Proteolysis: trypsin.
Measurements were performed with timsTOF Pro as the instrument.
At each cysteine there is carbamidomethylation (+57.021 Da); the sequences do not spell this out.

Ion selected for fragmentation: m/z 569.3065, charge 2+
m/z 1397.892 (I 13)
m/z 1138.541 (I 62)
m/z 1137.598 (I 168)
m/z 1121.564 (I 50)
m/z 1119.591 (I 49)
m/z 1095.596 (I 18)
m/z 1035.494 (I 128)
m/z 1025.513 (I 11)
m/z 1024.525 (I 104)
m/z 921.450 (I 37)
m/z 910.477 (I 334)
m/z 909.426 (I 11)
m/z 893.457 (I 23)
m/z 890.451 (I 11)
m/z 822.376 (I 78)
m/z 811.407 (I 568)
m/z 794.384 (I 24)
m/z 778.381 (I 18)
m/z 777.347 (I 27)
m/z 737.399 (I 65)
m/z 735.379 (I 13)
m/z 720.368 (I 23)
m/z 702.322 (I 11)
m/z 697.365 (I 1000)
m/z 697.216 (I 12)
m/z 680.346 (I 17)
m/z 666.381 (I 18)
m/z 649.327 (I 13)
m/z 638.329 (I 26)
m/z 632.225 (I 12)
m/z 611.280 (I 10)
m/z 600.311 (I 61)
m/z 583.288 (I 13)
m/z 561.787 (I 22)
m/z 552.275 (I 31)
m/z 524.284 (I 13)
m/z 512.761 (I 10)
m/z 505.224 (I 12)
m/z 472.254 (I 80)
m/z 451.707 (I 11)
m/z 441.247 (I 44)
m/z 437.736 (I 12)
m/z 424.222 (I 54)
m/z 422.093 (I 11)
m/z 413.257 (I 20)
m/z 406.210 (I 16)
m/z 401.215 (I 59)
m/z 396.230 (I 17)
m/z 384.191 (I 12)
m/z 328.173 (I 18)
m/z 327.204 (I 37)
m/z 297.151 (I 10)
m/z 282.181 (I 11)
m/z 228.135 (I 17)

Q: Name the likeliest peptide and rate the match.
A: INVNPQAPER
Chance of being right: 0.99

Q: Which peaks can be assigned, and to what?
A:
401.215: y_3+
472.254: y_4+
600.311: y_5+
697.365: y_6+
811.407: y_7+
406.210: y_7++
910.477: y_8+
1024.525: y_9+
512.761: y_9++
228.135: b_2+
327.204: b_3+
441.247: b_4+
737.399: b_7+
384.191: y_3-NH3+
583.288: y_5-NH3+
680.346: y_6-NH3+
794.384: y_7-NH3+
893.457: y_8-NH3+
424.222: b_4-NH3+
649.327: b_6-NH3+
720.368: b_7-NH3+
1137.598: parent+

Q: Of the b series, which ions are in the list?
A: b2, b3, b4 and b7.

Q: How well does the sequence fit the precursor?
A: The error is +4.1 ppm, given a calculated m/z of 569.3042.

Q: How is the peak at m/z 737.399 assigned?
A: m/z 737.399 is labelled b_7+, which refers to the first 7 residues (INVNPQA), charge 1+.

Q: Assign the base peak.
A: The peak at m/z 697.365 comes from y_6+, that is, the last 6 residues (PQAPER), charge 1+.